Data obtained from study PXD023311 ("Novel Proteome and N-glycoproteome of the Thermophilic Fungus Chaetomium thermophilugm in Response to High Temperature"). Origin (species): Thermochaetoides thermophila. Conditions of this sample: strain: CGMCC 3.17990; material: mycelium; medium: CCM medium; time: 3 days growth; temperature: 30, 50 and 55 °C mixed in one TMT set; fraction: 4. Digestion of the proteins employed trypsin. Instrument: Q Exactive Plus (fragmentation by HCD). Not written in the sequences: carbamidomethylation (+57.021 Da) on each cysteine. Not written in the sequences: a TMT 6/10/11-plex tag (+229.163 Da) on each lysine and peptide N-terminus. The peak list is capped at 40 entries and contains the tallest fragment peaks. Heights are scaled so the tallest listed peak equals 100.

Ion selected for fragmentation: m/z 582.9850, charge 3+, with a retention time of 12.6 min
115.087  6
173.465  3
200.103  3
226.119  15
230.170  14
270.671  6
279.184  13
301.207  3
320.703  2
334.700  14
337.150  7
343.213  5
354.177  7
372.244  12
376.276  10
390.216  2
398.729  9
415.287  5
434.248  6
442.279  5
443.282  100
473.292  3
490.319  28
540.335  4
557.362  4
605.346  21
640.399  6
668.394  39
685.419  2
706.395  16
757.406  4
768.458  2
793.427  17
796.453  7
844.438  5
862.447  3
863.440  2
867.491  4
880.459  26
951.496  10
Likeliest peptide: AAAPQQASSTDNK
Assignment confidence: confident, 99%
Calculated monoisotopic mass: 1745.9314 Da; Error: +1.0 ppm; Explained intensity: 79%; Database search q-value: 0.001; Organism: Chaetomium thermophilum
Assignments:
y1	376.276
y2	490.319
y3	605.346
y4	706.395
y5	793.427
y6	880.459
y7	951.496
b1	301.207
b2	372.244
b3	443.282
b4	540.335
b5	668.394
b6	796.453
b7	867.491
y2-NH3	473.292
y6-H2O	862.447
y6-NH3	863.440
a3	415.287
a5	640.399
a6	768.458
internal-QA	200.103
internal-PQ	226.119
internal-PQQ	354.177
tag ion	230.170